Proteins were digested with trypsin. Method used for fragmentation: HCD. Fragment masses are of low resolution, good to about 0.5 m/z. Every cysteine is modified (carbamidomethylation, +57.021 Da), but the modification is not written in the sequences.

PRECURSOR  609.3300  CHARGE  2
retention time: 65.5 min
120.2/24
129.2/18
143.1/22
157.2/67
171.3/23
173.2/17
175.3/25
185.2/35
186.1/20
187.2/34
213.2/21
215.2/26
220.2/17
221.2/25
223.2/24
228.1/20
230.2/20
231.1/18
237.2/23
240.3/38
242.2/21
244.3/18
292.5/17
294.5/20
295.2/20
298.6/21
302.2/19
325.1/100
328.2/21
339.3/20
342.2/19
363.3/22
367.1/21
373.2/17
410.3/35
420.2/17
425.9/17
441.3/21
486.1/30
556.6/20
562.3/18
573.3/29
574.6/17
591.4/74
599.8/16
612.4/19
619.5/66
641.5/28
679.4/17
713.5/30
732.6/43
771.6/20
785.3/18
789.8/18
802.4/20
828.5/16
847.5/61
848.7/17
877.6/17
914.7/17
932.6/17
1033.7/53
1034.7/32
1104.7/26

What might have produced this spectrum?
LAGEDIPLYAR
Confidence in the match: 99%

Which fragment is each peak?
157.2	a2 or y1-H2O
175.3	y1
185.2	b2
242.2	b3
619.5	y5
732.6	y6
847.5	y7
848.7	y7 13C
1033.7	y9
1034.7	y9 13C
1104.7	y10